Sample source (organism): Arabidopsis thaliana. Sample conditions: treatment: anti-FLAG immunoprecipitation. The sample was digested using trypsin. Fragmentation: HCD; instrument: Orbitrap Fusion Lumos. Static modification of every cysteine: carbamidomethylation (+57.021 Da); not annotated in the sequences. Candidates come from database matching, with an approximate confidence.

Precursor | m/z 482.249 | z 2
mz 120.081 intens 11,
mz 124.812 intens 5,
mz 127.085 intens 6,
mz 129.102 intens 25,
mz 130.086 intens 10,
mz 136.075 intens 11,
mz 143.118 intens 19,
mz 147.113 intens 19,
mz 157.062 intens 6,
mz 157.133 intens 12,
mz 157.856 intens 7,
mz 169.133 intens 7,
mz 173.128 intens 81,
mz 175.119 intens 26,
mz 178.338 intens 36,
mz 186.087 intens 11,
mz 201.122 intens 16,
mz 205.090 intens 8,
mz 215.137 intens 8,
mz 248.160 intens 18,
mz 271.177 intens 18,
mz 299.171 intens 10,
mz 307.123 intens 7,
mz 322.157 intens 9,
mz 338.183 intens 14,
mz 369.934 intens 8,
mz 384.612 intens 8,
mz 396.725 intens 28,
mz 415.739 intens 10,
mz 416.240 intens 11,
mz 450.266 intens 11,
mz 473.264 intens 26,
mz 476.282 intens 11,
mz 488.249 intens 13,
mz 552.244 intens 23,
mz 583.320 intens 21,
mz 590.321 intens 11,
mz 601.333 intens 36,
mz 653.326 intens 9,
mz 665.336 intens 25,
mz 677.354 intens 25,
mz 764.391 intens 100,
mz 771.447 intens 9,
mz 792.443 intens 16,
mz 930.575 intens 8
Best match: GGAIITEM(+15.99)R
Confidence: 90%
Calculated monoisotopic mass: 962.4855 Da
Bond coverage: 5 of 8
Measured neutral mass: 962.483 Da
Stretches of unproven order: G1-A3, T6-E7
Assignments: y1 = 175.12, b3 = 186.09, a4 = 271.18, b4 = 299.17, y2 = 322.16, y4-64 = 488.25, y4 = 552.24, y5-64 = 601.33, y5 = 665.34